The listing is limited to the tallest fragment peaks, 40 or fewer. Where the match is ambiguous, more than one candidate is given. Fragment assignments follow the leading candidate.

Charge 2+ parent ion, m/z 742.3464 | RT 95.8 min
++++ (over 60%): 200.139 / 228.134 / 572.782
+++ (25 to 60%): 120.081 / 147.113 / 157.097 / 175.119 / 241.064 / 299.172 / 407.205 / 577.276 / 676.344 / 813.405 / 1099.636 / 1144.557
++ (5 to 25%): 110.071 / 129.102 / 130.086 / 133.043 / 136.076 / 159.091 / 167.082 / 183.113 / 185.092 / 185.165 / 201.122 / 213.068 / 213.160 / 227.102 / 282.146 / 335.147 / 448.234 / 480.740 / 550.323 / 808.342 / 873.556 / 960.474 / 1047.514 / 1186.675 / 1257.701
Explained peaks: 175.119 y1 | 335.147 y2 | 448.234 y3 | 577.276 y4 | 676.344 y5 | 813.405 y6 | 407.205 y6++ | 960.474 y7 | 480.740 y7++ | 1047.514 y8 | 1144.557 y9 | 572.782 y9++ | 241.064 b2 | 808.342 b7 | 213.068 a2 | 157.097 internal PS-CO | 167.082 internal PS-H2O | 185.092 internal PS | 110.071 immonium H | 120.081 immonium F | 133.043 immonium C(cam)
Rank 1: C[Pyro-carbamidomethyl]PVPSFHVELC[Carbamidomethyl]R (moderate)
Observed mass: 1482.678 Da

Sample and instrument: Species listed for the study: Homo sapiens and Mus musculus. The digesting enzyme was trypsin. Measured on Q Exactive (HCD).